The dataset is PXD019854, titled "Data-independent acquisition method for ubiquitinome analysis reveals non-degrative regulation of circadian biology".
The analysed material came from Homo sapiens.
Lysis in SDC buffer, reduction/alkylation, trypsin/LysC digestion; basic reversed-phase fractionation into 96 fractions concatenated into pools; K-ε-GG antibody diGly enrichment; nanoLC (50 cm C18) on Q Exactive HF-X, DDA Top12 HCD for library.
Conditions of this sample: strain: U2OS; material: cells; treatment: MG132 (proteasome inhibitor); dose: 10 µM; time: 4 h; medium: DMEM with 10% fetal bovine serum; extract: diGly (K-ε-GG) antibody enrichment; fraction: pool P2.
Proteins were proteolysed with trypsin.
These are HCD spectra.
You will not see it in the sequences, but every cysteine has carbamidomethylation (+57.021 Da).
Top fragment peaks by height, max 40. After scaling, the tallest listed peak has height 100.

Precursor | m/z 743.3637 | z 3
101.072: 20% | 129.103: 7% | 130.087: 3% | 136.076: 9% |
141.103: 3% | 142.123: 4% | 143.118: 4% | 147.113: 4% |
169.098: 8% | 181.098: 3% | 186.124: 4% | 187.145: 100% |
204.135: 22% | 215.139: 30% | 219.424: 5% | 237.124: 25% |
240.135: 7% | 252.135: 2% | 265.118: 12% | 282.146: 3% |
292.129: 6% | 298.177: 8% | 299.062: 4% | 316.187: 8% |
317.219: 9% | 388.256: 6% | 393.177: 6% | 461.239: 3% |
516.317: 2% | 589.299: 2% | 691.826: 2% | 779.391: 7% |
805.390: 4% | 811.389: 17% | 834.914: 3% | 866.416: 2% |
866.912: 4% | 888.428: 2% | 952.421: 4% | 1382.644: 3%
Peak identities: {"187.15": "a2+", "215.14": "b2+", "237.12": "int TY-CO", "204.14": "y2+", "101.07": "immonium Q", "811.39": "y14++", "265.12": "int TY", "317.22": "y3+", "136.08": "immonium Y", "316.19": "b3+", "298.18": "b3-H2O+", "169.10": "int PA", "240.14": "int PAA", "129.10": "y1-H2O+", "779.39": "y14-CH4SO++", "388.26": "y4+", "292.13": "int YQ", "393.18": "int TYQ", "866.91": "y15-NH3++", "805.39": "y7+", "952.42": "y8+", "147.11": "y1+", "186.12": "y2-H2O+", "141.10": "int PA-CO", "461.24": "b4-H2O+", "1382.64": "y11+", "130.09": "y1-NH3+", "866.42": "y15-H2O++", "888.43": "y8-CH4SO+", "516.32": "y5+", "691.83": "y11++", "589.30": "b5-H2O+"}
Proposed sequence: TITYQPAASTK(gg)M(ox)CEQALGK
Confidence: very high, 99%
Alternative assignments: nothing close
Molecular formula: C93H154N26O33S2
Calculated monoisotopic mass: 2227.0613 Da
Explained intensity: 93%
Cleavages seen: 11 of 18
Organism: Homo sapiens